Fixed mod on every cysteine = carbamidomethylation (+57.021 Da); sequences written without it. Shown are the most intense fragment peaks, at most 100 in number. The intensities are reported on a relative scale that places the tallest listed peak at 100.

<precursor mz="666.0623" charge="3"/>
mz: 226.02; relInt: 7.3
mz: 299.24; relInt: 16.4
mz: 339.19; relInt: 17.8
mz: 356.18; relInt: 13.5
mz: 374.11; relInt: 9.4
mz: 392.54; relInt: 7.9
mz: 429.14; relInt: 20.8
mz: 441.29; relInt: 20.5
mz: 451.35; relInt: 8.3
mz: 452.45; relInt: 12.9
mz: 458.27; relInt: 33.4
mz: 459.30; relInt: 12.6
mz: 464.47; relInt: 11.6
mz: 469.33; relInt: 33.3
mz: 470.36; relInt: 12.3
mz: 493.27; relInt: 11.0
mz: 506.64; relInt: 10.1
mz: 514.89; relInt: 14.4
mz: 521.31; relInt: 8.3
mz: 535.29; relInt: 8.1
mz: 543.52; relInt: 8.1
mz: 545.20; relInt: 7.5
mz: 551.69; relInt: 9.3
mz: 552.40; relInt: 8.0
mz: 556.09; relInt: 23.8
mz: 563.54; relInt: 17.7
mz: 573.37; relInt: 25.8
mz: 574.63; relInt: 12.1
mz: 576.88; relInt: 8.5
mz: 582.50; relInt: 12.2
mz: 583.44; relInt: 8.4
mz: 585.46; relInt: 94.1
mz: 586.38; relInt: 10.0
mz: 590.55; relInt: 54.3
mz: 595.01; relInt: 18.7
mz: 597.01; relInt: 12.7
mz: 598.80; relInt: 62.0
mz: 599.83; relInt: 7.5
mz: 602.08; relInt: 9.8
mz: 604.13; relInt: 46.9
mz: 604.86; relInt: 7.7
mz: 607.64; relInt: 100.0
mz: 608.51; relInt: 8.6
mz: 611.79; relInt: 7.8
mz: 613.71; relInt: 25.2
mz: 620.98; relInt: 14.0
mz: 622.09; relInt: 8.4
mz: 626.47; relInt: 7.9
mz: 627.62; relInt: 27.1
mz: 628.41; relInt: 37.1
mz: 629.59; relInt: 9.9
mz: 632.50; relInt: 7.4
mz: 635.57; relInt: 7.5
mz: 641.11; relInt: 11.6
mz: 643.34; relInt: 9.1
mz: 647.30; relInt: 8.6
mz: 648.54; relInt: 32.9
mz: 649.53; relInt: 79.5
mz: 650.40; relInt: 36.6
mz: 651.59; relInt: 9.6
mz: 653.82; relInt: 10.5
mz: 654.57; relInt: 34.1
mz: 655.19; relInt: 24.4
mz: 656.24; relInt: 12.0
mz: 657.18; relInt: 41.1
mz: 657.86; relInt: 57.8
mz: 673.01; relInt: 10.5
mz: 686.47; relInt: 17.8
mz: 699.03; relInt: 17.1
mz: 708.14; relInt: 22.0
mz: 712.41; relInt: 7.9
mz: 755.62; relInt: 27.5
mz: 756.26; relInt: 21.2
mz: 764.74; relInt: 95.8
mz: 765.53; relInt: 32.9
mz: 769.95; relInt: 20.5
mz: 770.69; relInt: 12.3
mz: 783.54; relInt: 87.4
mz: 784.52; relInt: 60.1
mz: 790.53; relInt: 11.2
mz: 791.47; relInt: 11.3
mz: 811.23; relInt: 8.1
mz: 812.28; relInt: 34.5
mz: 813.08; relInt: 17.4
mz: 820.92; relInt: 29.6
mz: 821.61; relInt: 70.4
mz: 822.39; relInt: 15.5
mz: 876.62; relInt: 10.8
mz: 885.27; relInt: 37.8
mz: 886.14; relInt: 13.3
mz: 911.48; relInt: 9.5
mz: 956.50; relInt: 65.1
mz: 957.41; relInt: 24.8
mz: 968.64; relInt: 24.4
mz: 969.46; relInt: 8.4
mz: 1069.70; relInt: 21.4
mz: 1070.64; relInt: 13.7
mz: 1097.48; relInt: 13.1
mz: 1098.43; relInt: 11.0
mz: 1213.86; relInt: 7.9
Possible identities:
1. LNKILAHHTGQPIDVIAR - 0.99
Chemical formula: C89H150N28O24; Monoisotopic mass: 1995.1378 Da; Precursor mass error: +13.7 ppm; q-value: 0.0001; Observed mass: 1995.165 Da; Order not shown by the fragments: A6-H7, V15-R18
Peak annotations: b11 2+ 607.64 | y14 2+ 764.74 | y7 783.54 | y16 3+ 590.55 | y11 2+ 604.13 | y16 2+ 885.27 | y17 3+ 628.41 | y4 458.27 | b4 469.33 | y15 2+ 820.92 | y5 573.37 | y9 968.64 | y13 2+ 708.14 | y10 1069.70 | b14 2+ 769.95 | y4-NH3 or a4 441.29 | b3-NH3 339.19 | y6 686.47 | b9 2+ 514.89 | y10 iso1 1070.64 | b3 356.18 | y4 iso1 459.30 | b4 iso1 470.36 | b5 582.50 | b8 2+ 464.47 | b7 790.53 | y8 or b17 2+ 911.48 | y9 iso1 969.46 | b4-H2O 451.35 | y10 2+ 535.29 | b10 2+ 543.52 | y7 2+ 392.54 | b13 2+ 712.41 | b11 1213.86 | b6-H2O 635.57

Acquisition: The sample: organism: Azotobacter chroococcum; strain: NCIMB 8003; material: cells. Enzyme used for proteolysis: trypsin. Instrument and fragmentation method: Orbitrap Fusion, CID. Fragment m/z values are accurate only to about 0.5.